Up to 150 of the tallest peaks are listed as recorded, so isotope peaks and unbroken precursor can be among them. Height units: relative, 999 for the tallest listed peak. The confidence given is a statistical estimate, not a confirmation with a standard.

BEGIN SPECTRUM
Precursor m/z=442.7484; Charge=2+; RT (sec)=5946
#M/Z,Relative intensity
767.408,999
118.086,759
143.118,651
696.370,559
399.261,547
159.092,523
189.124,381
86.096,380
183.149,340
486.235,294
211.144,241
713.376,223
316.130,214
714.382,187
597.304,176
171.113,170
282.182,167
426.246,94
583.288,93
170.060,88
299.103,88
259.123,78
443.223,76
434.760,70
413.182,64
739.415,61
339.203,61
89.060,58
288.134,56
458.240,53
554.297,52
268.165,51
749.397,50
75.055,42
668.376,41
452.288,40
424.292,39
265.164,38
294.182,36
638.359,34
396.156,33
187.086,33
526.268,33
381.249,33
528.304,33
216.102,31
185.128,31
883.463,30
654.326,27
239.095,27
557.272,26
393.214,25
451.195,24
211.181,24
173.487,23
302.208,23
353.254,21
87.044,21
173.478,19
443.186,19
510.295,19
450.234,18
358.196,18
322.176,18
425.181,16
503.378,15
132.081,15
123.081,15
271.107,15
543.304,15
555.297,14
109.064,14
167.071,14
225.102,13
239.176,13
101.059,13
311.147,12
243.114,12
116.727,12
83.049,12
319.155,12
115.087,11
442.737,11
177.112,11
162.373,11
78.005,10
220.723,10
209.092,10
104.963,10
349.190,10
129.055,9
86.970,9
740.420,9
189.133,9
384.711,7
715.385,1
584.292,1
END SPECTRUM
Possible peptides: {"GIWEPLAV": "firm, 99%"}
Modifications: none
Elemental formula: C43H65N9O11
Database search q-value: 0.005
Protein match: T-complex protein 1 subunit gamma (CCT3, P49368)
Location: 494-501
Organism: Homo sapiens
Observed mass: 883.482 Da
Residues the ladder does not order: G1-I2
Peak identities:
immonium L/I 86.096
y_1 118.086
a_2 143.118
immonium W 159.092
b_2 171.113
int(PL-CO) 183.149
int(LA) 185.128
y_2 189.124
int(PL) 211.144
int(PLA) 282.182
int(WE-CO) 288.134
y_3 302.208
int(WE) 316.130
y_4-H2O 381.249
y_4 399.261
int(WEP) 413.182
a_4 458.240
b_4 486.235
y_5-H2O 510.295
int(IWEP) 526.268
y_5 528.304
b_5 583.288
b_5 13C 584.292
a_6 668.376
b_6 696.370
a_7 739.415
a_7 13C 740.420
b_7-H2O 749.397
b_7 767.408

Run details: The sample was prepared from Homo sapiens. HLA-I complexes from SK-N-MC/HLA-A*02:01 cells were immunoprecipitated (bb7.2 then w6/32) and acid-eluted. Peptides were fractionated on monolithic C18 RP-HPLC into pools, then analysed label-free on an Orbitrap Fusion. The peptides were measured without protease digestion. Data acquired on Orbitrap Fusion.